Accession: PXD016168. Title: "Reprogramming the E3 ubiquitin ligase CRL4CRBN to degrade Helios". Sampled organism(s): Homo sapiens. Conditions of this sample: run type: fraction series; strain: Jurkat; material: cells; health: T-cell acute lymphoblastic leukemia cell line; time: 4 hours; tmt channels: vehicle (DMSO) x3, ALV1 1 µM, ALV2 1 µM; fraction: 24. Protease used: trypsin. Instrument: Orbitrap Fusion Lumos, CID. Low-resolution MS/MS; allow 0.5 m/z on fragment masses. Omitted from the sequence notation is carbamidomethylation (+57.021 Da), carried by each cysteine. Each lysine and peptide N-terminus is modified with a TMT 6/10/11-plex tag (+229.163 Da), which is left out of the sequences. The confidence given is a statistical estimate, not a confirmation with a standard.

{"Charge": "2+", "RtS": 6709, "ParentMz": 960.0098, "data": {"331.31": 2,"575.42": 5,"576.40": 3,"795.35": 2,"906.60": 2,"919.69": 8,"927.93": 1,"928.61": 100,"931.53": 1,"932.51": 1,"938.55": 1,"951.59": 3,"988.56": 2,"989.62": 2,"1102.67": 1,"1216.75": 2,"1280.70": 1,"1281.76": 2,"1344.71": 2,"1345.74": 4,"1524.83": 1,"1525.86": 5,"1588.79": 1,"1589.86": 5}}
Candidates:
* TPM[+15.9949]ENIGLQDSLLSR - highly likely
Molecular formula: C78[13C]4H140N21[15N]O28S; Matched intensity: 2%; Backbone bonds with an ion: 1 of 14; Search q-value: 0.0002; Protein match: DNA replication licensing factor MCM3 (MCM3, P25205); Protein positions: 464-478; Protein's organism: Homo sapiens; Precursor neutral mass: 1918.005 Da; Stretches of unproven order: P2-R15
Peaks accounted for: b1 at 331.31, y14^2+ at 795.35